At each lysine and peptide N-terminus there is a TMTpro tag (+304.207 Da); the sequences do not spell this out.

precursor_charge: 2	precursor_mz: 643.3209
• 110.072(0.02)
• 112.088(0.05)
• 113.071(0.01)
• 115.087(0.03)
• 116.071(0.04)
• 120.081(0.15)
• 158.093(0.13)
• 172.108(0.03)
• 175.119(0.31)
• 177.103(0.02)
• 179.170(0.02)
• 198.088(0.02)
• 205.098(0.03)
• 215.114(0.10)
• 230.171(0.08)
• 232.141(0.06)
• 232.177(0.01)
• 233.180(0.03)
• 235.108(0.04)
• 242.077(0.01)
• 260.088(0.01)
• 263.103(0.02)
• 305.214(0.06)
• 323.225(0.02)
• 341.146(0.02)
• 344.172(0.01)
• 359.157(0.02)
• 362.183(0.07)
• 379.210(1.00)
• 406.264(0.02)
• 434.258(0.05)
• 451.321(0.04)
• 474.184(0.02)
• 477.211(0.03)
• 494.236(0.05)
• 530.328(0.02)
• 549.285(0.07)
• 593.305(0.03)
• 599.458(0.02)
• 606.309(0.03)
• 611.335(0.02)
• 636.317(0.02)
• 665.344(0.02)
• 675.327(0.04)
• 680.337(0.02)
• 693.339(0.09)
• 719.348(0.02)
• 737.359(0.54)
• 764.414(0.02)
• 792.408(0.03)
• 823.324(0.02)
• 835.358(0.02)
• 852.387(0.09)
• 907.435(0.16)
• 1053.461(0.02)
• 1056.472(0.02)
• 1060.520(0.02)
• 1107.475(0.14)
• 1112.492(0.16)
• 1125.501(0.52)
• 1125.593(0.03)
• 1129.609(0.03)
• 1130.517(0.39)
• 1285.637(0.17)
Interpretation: Q[+0.9840]DGSVDFGR
Est. probability: 99%
PTMs: deamidation on Q1 | Molecular formula: C48[13C]7H85N13[15N]2O20 | Theoretical neutral mass: 1284.6271 Da | Precursor mass error: +0.1 ppm | Cleavages seen: 8 of 8 | From protein: Fibrinogen beta chain (FGB, P02675) | Protein positions: 286-294 | Measured neutral mass: 1284.627 Da
Fragment assignments:
mz,ion
175.119,y1
232.141,y2
379.210,y3
494.236,y4
593.305,y5
680.337,y6
737.359,y7
852.387,y8
434.258,b1
549.285,b2
606.309,b3
693.339,b4
792.408,b5
907.435,b6
158.093,y1-NH3
215.114,y2-NH3
362.183,y3-NH3
477.211,y4-NH3
719.348,y7-H2O
835.358,y8-NH3
675.327,b4-H2O
406.264,a1
665.344,a4
764.414,a5
1285.637,parent
177.103,int(FG-CO)
205.098,int(FG)
235.108,int(DF-CO)
242.077,int(DGS-H2O)
260.088,int(DGS)
263.103,int(DF)
359.157,int(DGSV)
112.088,R-NH3 immonium
120.081,F immonium
305.214,tag ion

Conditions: The sample under study is from Homo sapiens. Cleaved with trypsin. The mass spectrometer was Q Exactive HF-X. Fragment m/z values are singly charged equivalents where a charge could be assigned, and as recorded otherwise.